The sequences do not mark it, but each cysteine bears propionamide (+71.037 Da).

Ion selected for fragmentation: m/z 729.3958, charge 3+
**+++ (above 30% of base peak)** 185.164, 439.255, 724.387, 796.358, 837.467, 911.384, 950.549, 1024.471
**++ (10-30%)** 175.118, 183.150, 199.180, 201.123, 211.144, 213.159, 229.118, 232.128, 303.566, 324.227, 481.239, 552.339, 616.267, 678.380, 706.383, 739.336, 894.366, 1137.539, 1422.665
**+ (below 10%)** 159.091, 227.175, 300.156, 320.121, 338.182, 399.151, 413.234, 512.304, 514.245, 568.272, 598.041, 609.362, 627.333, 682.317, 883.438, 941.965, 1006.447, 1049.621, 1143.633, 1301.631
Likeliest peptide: LVPLLDIGDIIIDGGNSE(me)YR
Match probability: 0.90
Runners-up: nothing close
Modifications: methylation on E18
Chemical formula: C98H160N24O32
Precursor mass error: +1.2 ppm
Matched intensity: 65%
Bonds covered: 11 of 19
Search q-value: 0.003
Protein: 6-phosphogluconate dehydrogenase, decarboxylating (PGD, A0A3S5ZPM3)
Species: Bos taurus
Observed mass: 2185.166 Da
Stretches of unproven order: L1-V2, P3-I10
Fragment assignments: y1 = 175.118, y2 = 338.182, y3 = 481.239, y4 = 568.272, y5 = 682.317, y6 = 739.336, y7 = 796.358, y8 = 911.384, y9 = 1024.471, y10 = 1137.539, b2 = 213.159, b10 = 1049.621, y8-17 = 894.366, y9-18 = 1006.447, a2 = 185.164, int(PL-28) = 183.150, int(LL-28) = 199.180, int(LD-28) = 201.123, int(PL) = 211.144, int(LL) = 227.175, int(LD) = 229.118, int(PLL) = 324.227, int(PLLD) = 439.255, int(PLLDI) = 552.339, int(PLLDIG) = 609.362

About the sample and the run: The sample is from Bos taurus. Sample details: strain: German Holstein; material: kidney cortex and medulla; medium: total mixed ration, 15% crude protein. The proteins were cleaved with trypsin. Instrument: Q Exactive HF.